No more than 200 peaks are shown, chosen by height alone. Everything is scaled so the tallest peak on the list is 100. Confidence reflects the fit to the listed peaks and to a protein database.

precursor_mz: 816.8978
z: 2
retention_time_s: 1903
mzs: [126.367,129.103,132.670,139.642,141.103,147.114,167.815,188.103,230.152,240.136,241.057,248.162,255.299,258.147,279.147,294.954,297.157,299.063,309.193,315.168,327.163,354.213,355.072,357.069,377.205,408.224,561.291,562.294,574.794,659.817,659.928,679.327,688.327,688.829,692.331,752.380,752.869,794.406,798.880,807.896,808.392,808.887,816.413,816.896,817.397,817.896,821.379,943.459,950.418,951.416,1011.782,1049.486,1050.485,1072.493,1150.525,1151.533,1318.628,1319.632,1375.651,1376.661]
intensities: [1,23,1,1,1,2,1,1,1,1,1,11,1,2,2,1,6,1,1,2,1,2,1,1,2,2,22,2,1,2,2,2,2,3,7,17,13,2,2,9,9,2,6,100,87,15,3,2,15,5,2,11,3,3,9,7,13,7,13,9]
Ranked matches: {"[Acetyl]-SKGPATVEEMPSETK": "very high, 99%"}
PTMs: acetylation on the N-terminus
Molecular formula: C68H113N17O27S
Calculated monoisotopic mass: 1631.7713 Da
From protein: PDZ domain-containing protein GIPC2 (GIPC2, Q8TF65)
Location: 229-243
Observed mass: 1631.781 Da
Order not fixed by the main ion series: P4-A5, P11-S12
Matched peaks: 147.114 = y1, 248.162 = y2, 377.205 = y3, 561.291 = y5, 692.331 = y6, 821.379 = y7, 950.418 = y8, 1049.486 = y9, 1150.525 = y10, 1318.628 = y12, 659.817 = y12^2, 1375.651 = y13, 688.327 = y13^2, 752.380 = y14^2, 258.147 = b2, 315.168 = b3, 129.103 = y1-18, 679.327 = y13-18^2, 240.136 = b2-18, 297.157 = b3-18, 794.406 = b8-18, 230.152 = a2, 807.896 = precursor-18^2, 816.896 = precursor^2, 354.213 = KGPA internal, 562.294 = y5 M+1, 688.829 = y13^2 M+1, 808.392 = precursor-18^2 M+1, 808.887 = precursor-18^2 M+2, 817.397 = precursor^2 M+1, 817.896 = precursor^2 M+2, 951.416 = y8 M+1, 1050.485 = y9 M+1, 1151.533 = y10 M+1, 1319.632 = y12 M+1, 1376.661 = y13 M+1

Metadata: The sample material stems from Homo sapiens. Peptides were generated by digestion with trypsin. Spectra were acquired by HCD fragmentation.